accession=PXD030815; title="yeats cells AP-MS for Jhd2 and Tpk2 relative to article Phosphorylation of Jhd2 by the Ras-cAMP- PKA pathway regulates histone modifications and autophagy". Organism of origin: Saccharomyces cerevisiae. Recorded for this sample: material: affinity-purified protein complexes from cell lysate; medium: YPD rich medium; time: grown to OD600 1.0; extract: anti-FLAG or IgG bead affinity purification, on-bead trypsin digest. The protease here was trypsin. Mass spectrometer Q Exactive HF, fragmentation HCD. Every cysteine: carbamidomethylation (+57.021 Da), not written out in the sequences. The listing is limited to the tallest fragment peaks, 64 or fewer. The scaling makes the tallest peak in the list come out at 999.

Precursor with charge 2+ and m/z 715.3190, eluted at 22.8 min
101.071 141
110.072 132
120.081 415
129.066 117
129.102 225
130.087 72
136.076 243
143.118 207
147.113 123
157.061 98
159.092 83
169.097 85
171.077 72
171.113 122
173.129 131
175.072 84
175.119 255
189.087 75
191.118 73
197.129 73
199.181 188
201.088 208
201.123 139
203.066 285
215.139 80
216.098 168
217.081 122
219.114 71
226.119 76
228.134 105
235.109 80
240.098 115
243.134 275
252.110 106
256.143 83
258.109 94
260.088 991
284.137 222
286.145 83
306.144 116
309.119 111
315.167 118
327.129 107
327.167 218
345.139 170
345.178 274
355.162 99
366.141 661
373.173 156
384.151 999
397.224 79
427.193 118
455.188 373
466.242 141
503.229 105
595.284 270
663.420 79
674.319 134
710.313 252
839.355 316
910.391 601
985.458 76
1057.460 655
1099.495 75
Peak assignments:
y1 +R: 175.119
y3 +YQ: 466.242
y4 +E: 595.284
y5 +D: 710.313
y6 +E: 839.355
y7 +A: 910.391
y8 +F: 1057.460
b2 +SD: 203.066
b3 +G: 260.088
b4 +L: 373.173
b4-H2O: 355.162
a2: 175.072
a4: 345.178
Q immonium: 101.071
F immonium: 120.081
Y immonium: 136.076
Call: SDGLFAEDEYQR
Reliability: high, 90%
Close rivals: none found
Modified residues: none
Molecular formula: C61H88N16O24
Share of listed intensity explained: 41%
Cleavages seen: 9 of 11
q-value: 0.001
Taxon: Saccharomyces cerevisiae
Neutral mass: 1428.623 Da
Stretches of unproven order: S1-D2, Y10-Q11